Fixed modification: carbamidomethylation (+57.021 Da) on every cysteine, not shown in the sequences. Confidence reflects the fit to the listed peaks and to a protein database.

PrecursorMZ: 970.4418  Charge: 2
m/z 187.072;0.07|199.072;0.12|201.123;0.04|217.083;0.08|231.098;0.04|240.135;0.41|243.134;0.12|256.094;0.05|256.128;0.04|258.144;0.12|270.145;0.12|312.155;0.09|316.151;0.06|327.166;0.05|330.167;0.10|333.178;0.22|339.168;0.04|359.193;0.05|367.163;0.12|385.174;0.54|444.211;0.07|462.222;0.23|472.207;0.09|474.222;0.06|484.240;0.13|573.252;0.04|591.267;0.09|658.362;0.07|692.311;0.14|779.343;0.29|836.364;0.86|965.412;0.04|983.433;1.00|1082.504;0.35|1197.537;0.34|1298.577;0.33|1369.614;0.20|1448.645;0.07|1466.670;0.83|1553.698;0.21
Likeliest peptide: GSLESPATDVFGSTEEGEK
Conf.: high
Also possible: -
Molecular formula: C81H126N20O35
Error: -0.2 ppm
Matched intensity: 94%
Backbone bonds with an ion: 14 of 18
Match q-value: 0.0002
From protein: 26S proteasome non-ATPase regulatory subunit 12 (PSMD12, O00232)
Residues: 331-349
Species: Homo sapiens
Neutral mass: 1938.869 Da
Residues whose order the peaks leave open: G1-L3, G17-K19
Ions assigned: 333.178 = y3 +GEK | 462.222 = y4 +E | 591.267 = y5 +E | 692.311 = y6 +T | 779.343 = y7 +S | 836.364 = y8 +G | 983.433 = y9 +F | 1082.504 = y10 +V | 1197.537 = y11 +D | 1298.577 = y12 +T | 1369.614 = y13 +A | 1466.670 = y14 +P | 1553.698 = y15 +S | 258.144 = b3 +GSL | 474.222 = b5 +ES | 316.151 = y3-NH3 | 444.211 = y4-H2O | 573.252 = y5-H2O | 1448.645 = y14-H2O | 240.135 = b3-H2O | 187.072 = internal-EG | 199.072 = internal-ES-H2O | 201.123 = internal-SL | 217.083 = internal-ES | 231.098 = internal-TE | 243.134 = internal-LE | 256.128 = internal-SPA | 270.145 = internal-PAT | 312.155 = internal-SLE-H2O | 330.167 = internal-SLE | 385.174 = internal-ESPA | 484.240 = internal-PATDV

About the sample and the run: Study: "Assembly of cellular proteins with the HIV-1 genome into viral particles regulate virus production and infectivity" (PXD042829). Sample organism: Homo sapiens. The proteins were cleaved with trypsin. These spectra were measured on Q Exactive. The software merged each recognised isotope cluster into one peak at charge 1.